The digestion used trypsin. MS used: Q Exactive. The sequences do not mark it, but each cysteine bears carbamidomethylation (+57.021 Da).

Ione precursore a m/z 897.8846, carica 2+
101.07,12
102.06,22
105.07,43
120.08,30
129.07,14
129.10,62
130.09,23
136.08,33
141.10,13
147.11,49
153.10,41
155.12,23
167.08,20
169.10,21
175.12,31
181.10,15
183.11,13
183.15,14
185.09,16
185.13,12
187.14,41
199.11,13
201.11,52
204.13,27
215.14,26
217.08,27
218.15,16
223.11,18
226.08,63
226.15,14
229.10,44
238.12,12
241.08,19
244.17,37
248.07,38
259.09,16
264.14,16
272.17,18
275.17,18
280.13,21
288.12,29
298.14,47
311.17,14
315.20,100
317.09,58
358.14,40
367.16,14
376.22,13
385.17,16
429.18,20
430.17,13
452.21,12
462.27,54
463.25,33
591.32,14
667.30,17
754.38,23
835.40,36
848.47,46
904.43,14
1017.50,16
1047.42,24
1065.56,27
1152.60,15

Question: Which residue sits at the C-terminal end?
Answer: Lysine [K].

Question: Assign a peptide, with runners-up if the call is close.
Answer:
#1 SCS(+79.97)LDSPTLYEFPAK (very likely, 95%)

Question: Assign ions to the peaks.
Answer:
315.20  y3
129.10  y1-18
317.09  b3-98
462.27  y4
147.11  y1
248.07  b2
136.08  imm(Y)
120.08  imm(F)
1065.56  y9
130.09  y1-17
754.38  y6
102.06  imm(E)
218.15  y2
1152.60  y10
591.32  y5
430.17  b4-98

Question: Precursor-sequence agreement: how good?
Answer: Calculation gives m/z 897.8864, hence an error of -2.0 ppm.

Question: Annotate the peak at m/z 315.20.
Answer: That's y3 at m/z 315.20, in other words the last 3 residues (PAK), charge 1+.

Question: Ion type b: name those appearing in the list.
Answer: b2.